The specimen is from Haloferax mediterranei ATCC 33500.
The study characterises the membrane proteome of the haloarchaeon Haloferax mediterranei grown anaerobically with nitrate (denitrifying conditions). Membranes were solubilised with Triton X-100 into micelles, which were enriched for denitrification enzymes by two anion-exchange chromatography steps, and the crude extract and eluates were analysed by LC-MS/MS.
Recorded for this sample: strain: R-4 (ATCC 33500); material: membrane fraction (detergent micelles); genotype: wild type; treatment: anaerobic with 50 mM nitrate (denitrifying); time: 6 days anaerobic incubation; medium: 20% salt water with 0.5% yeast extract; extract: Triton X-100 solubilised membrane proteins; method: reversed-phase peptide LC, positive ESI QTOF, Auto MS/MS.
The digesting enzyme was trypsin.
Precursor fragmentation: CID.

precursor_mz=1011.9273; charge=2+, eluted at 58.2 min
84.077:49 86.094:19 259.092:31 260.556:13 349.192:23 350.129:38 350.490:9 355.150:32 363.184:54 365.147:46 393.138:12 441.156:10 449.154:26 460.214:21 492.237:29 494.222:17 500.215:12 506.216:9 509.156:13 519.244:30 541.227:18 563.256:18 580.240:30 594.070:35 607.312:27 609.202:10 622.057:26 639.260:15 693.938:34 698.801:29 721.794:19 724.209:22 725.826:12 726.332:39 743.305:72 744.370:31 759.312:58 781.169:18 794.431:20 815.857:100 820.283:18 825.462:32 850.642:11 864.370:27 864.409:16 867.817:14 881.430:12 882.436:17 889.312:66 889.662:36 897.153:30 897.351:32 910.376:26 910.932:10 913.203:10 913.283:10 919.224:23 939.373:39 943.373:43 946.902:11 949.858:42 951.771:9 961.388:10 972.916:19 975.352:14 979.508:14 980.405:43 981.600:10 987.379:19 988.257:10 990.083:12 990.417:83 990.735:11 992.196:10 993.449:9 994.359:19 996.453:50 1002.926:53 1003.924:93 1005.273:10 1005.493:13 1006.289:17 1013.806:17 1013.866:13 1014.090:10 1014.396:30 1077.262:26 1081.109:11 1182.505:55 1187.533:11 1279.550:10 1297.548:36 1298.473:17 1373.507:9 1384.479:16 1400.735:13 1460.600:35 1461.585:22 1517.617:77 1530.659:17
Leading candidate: [Carbamyl]-SFDIGYDGEDHHIMSEK [leaning]
Precursor neutral mass: 2021.840 Da
Ion assignments:
y14^2	815.857
y13	1517.617
y13^2	759.312
y10	1182.505
y3	363.184
prec-H2O^2	1002.926
y8	996.453
a3	365.147
y11	1297.548
y12	1460.600
y6	744.370
int. HHIM	519.244
y5	607.312
y15-H2O^2	864.370
y12-H2O^2	721.794
imm(L/I)	86.094
b5	563.256
y4	494.222
y7-NH3	864.409
y7	881.430
b3	393.138
y16^2	946.902
y11-H2O	1279.550
b4	506.216